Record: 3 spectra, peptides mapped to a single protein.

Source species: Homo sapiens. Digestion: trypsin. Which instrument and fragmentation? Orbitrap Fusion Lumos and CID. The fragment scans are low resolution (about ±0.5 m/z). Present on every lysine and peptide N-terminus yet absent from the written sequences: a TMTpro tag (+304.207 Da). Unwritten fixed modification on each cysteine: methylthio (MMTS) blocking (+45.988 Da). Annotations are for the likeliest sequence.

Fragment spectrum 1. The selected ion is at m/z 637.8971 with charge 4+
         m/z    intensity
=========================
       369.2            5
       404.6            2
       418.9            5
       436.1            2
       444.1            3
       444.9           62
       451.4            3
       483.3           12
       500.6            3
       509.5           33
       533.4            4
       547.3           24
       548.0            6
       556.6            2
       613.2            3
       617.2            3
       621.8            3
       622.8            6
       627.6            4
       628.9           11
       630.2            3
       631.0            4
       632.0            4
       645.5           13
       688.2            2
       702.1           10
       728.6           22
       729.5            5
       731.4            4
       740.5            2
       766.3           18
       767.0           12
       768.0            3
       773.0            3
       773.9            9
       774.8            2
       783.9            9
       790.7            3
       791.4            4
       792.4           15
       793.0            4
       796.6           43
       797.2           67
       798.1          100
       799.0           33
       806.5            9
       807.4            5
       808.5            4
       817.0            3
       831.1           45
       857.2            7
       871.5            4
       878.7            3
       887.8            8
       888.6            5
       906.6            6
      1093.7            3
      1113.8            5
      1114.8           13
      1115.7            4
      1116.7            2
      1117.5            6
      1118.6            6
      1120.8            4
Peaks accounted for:
- y5++, 444.9
- y6++, 509.5
- y10++, 728.6
- y12++, 857.2
- b3++, 483.3
- b4+, 1093.7
- b4++, 547.3
- b6++, 645.5
- b7++, 702.1
- b8++, 766.3
- b9++, 831.1
- y11-H2O++ or y11-NH3++, 783.9
- y11++ or b13+++, 792.4
Candidate sequences:
1. KVEQPVIEEPALKR (prob. 99%)

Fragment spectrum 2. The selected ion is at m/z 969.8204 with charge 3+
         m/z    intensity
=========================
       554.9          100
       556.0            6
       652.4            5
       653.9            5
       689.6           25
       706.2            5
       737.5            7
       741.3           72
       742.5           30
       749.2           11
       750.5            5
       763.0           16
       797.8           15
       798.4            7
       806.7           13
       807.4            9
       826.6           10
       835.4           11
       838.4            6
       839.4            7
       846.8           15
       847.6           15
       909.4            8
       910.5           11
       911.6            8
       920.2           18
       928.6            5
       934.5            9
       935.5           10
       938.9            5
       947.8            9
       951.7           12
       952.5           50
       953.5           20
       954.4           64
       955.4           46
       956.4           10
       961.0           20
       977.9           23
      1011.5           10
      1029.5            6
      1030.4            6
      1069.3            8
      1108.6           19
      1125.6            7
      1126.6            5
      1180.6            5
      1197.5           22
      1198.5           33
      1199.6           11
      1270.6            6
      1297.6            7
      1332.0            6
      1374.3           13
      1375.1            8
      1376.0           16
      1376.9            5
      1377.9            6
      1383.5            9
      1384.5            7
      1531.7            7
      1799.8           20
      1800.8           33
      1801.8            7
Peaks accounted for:
- y7+, 954.4
- y8+, 1069.3
- y9+, 1197.5
- y11+, 1383.5
- y15+, 1799.8
- b1+, 737.5
- b5+, 1108.6
- b5++, 554.9
- b7++, 653.9
- b8+, 1377.9
- b8++, 689.6
- b9++, 763.0
- b10++, 806.7
- b12++, 920.2
- b13++, 977.9
- b18++, 1332.0
- y6-H2O+, 839.4
- b3-H2O+ or b11-NH3++, 847.6
- y7+ M+1, 955.4
- y11+ M+1, 1384.5
Candidate sequences:
1. KGAQDPTAFSVQDPWFCEAR (prob. 99%)

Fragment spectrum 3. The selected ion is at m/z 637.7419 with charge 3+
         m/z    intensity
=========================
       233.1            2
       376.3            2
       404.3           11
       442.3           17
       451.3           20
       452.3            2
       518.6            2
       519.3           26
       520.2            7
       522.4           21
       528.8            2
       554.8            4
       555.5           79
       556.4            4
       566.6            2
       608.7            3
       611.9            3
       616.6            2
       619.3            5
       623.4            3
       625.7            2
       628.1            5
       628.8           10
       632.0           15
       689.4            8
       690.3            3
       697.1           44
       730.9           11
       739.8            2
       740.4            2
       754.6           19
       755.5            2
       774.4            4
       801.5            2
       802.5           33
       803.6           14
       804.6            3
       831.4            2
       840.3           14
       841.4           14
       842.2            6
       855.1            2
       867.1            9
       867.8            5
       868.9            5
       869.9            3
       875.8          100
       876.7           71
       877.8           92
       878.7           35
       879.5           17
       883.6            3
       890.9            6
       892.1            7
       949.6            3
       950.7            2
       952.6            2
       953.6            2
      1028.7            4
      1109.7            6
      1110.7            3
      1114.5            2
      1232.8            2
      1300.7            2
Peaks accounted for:
- y1+, 451.3
- y2+, 883.6
- y2++, 442.3
- y4+, 1109.7
- y4++, 555.5
- y5++, 611.9
- y7++, 697.1
- y8++, 754.6
- b1+, 404.3
- b2+, 519.3
- b4+, 689.4
- b5+, 802.5
- b7+, 1028.7
- b8++, 730.9
- a1+, 376.3
- y1+ M+1, 452.3
- b2+ M+1, 520.2
- b4+ M+1, 690.3
- b5+ M+1, 803.6
- y4+ M+1, 1110.7
Candidate sequences:
1. VDLGLPEKK (prob. 99%)

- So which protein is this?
  Lysine-rich nucleolar protein 1 (KNOP1, Q1ED39).

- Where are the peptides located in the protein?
  VDLGLPEKK (8-16), KGAQDPTAFSVQDPWFCEAR (156-175), KVEQPVIEEPALKR (275-288).

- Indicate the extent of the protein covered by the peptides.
  Covered residues: 43/458 (9%).